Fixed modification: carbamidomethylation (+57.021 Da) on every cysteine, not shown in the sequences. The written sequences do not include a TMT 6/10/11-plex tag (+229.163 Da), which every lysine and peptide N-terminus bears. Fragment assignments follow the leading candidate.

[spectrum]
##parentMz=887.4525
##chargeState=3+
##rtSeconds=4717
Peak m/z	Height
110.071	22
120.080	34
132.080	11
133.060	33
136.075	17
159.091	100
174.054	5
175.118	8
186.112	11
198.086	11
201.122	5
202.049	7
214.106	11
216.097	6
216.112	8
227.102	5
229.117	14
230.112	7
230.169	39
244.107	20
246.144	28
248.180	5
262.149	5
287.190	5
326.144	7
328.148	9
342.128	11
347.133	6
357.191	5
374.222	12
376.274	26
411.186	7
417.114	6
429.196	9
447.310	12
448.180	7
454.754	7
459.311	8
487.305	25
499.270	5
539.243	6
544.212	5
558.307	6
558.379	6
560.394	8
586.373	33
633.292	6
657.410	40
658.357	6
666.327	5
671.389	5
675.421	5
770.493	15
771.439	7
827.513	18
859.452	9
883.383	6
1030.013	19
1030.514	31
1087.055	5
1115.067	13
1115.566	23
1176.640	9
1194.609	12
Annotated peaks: 133.060 [y1] | 246.144 [y2] | 287.190 [b1] | 374.222 [b2] | 487.305 [b3] | 586.373 [b4] | 657.410 [b5] | 770.493 [b6] | 827.513 [b7] | 1176.640 [b10] | 859.452 [b15++] | 1030.013 [b18++] | 1115.067 [b20++] | 229.117 [y2-NH3] | 459.311 [a3] | 558.379 [a4] | 201.122 [int. SL] | 216.112 [int. GW-CO] | 227.102 [int. PE] | 244.107 [int. GW] | 342.128 [int. PED] | 357.191 [int. IGW] | 120.080 [Imm-F] | 159.091 [Imm-W] | 230.169 [whole tag] | 1030.514 [b18++ M+1] | 1115.566 [b20++ M+1]
Peptide: GSLVALGFSDGQEARPEDIGWLN
Confidence: secure
Modified residues: only the fixed ones
Formula: C115[13C]4H183N30[15N]O38
Calculated monoisotopic mass: 2659.3445 Da
Mass error: -3.3 ppm
Explained intensity: 65%
Backbone bonds with an ion: 13 of 22
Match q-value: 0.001
Protein match: Phosphatidylinositol 3-kinase regulatory subunit alpha (Pik3r1, P26450)
Protein positions: 35-57
Measured neutral mass: 2659.336 Da
Termini: one end was not made by the enzyme

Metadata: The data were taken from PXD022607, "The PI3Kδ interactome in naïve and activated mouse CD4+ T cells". Material from Mus musculus was analysed. Affinity purification of biotin-tagged PI3K p110δ from primary mouse CD4+ T cells, compared with control purifications from BirA-only mice, identifies the p110δ interactome. Purifications from unstimulated and TCR-stimulated cells were compared, and the interactome of naïve CD4+ T cells was compared with that of IL-2-expanded T cell blasts. Three independent experiments were TMT10plex-labelled and pooled. Recorded for this sample: material: CD4+ T cell blasts; extract: streptavidin affinity purification; mixed: p110δ-AviTag vs control pull-down, unstimulated vs TCR-stimulated. The proteins had been digested by trypsin. Instrument: Q Exactive Plus (fragmentation by HCD).